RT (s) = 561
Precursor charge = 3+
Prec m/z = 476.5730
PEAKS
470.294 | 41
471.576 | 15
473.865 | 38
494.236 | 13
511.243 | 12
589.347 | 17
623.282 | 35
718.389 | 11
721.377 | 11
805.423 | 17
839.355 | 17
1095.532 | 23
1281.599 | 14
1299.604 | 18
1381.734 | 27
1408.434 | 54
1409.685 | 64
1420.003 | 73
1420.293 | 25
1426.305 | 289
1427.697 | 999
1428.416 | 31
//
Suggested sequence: RSYSESEKQWK (90%)
PTMs: none
Theoretical neutral mass: 1426.6841 Da
Precursor mass error: +9.1 ppm
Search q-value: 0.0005
Source protein: CDKN2AIP N-terminal-like protein (CDKN2AIPNL, Q96HQ2)
Location: 28-38
Organism: Homo sapiens
Neutral mass: 1426.697 Da
Stretches of unproven order: R1-S4, K8-W10
Interpreted peaks:
m/z 494.24: b4
m/z 589.35: y4
m/z 623.28: b5
m/z 718.39: y5
m/z 805.42: y6
m/z 839.36: b7
m/z 1281.60: b10
m/z 1427.70: prec

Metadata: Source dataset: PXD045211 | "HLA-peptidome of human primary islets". The specimen is from Homo sapiens. Sample details: material: pancreatic islets; clinical group: non-diabetic donor; treatment: none (untreated); extract: HLA class I-bound peptides (W6/32 immunoprecipitation). Peptides analyzed as is, no protease digest. The mass spectrometer was timsTOF SCP.